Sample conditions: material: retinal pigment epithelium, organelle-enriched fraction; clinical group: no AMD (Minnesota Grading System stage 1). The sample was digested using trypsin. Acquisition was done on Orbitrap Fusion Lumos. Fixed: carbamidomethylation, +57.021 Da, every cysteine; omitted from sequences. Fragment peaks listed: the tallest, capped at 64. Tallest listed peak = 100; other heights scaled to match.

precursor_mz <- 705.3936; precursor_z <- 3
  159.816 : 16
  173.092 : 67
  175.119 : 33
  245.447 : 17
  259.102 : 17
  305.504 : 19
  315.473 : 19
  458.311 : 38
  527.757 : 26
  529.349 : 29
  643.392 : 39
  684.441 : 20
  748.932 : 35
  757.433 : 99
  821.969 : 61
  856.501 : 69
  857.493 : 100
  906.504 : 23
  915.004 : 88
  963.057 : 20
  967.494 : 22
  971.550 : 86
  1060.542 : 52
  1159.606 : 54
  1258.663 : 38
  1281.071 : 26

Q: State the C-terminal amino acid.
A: Arginine [R].

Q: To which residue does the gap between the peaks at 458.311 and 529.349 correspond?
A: Measured gap 71.038 versus residue mass 71.037: a match to alanine (A).

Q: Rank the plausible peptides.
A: TALDAFGRIDVVVNNAGILR (0.99)

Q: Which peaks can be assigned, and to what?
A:
| m/z | ion |
|---|---|
| 175.119 | y1 |
| 458.311 | y4 |
| 529.349 | y5 |
| 643.392 | y6 |
| 757.433 | y7 |
| 856.501 | y8 |
| 821.969 | y15(2+) |
| 857.493 | y16(2+) |
| 915.004 | y17(2+) |
| 971.550 | y18(2+) |
| 173.092 | b2 |
| 1060.542 | b10 |
| 1159.606 | b11 |
| 1258.663 | b12 |
| 906.504 | y17-NH3(2+) |

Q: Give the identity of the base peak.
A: The signal at m/z 857.493 corresponds to y16(2+), namely the last 16 residues (AFGRIDVVVNNAGILR), charge 2+.

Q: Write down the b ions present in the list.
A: b2, b10, b11 and b12.

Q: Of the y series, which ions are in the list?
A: y1, y4, y5, y6, y7, y8, y15, y16, y17 and y18.